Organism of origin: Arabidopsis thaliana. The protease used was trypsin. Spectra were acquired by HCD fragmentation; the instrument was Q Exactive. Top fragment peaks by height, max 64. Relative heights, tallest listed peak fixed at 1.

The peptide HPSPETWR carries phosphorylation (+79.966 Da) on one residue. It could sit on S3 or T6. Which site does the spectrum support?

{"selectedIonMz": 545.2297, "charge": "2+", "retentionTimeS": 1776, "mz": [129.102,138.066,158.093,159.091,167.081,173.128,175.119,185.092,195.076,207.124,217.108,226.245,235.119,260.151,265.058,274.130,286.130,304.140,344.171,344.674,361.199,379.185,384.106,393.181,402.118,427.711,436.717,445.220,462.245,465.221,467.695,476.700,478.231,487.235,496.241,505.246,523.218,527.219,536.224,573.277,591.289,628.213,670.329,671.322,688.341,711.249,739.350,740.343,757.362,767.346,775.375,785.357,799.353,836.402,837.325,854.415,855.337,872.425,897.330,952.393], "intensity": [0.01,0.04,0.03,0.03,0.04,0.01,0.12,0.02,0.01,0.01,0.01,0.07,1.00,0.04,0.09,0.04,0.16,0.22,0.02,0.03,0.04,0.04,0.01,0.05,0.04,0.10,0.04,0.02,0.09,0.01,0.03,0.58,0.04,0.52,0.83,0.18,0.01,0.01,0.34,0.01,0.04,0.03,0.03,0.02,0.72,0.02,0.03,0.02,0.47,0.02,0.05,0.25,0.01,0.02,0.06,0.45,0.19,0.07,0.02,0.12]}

S3 fits b3 at 402.118, y3 at 462.245 and y5 at 688.341; the alternative, T6, fails to. Position of the modification: S3. Written out: HPS(+79.97)PETWR.

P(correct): 99%
Peak assignments:
158.093,y1-NH3
159.091,imm(W)
175.119,y1
207.124,a2
217.108,b2-H2O
235.119,b2
265.058,PS(+79.97) internal
304.140,b3-H3PO4
344.171,y2-NH3
344.674,y5++
361.199,y2
379.185,y6-H3PO4++
384.106,b3-H2O
402.118,b3
427.711,y7-H3PO4++
445.220,y3-NH3
462.245,y3
467.695,y7-H2O++
476.700,y7++
496.241,precursor-H3PO4++
536.224,precursor-H2O++
573.277,y4-H2O
591.289,y4
628.213,b5
670.329,y5-H2O
688.341,y5
711.249,b6-H2O
757.362,y6-H3PO4
837.325,y6-H2O
854.415,y7-H3PO4
855.337,y6
897.330,b7-H2O
952.393,y7